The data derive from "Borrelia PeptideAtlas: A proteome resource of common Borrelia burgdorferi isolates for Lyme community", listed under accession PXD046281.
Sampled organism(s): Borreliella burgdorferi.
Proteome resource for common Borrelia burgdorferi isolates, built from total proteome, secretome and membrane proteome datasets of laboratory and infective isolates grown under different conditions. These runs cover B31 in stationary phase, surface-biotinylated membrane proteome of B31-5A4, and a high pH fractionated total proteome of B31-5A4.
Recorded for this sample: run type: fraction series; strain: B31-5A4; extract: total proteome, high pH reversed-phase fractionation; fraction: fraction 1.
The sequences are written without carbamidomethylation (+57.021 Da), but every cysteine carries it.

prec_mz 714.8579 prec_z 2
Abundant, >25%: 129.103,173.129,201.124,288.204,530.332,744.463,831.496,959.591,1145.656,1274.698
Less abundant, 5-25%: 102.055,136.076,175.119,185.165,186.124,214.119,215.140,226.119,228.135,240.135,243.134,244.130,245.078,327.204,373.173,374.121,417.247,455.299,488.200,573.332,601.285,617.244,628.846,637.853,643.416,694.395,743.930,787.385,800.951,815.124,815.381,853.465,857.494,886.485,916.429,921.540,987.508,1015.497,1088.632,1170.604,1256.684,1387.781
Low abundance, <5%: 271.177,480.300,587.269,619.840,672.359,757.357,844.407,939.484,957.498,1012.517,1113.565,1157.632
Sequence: no reliable match
Precursor neutral mass: 1427.701 Da